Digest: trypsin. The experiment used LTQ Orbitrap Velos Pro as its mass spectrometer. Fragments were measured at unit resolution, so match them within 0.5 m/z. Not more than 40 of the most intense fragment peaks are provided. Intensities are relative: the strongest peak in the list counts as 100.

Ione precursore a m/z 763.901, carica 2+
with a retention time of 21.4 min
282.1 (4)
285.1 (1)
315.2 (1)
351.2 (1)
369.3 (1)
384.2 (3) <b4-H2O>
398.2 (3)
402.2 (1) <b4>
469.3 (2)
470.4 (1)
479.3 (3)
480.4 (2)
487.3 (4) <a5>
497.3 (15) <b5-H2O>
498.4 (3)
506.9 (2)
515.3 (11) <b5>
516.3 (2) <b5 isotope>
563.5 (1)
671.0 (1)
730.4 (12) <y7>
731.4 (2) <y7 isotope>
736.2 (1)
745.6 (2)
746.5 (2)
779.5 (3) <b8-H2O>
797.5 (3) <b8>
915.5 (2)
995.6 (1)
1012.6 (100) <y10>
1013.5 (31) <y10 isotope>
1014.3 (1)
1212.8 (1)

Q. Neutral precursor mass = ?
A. M = (m/z − 1.00728) × 2 = 1525.787 Da.

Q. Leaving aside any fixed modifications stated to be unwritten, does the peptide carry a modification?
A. No, nothing to report.

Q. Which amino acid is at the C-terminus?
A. R (arginine).

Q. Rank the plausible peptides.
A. VSQSIPGQPTSQAAR (99%)

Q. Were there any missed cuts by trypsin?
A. There are none.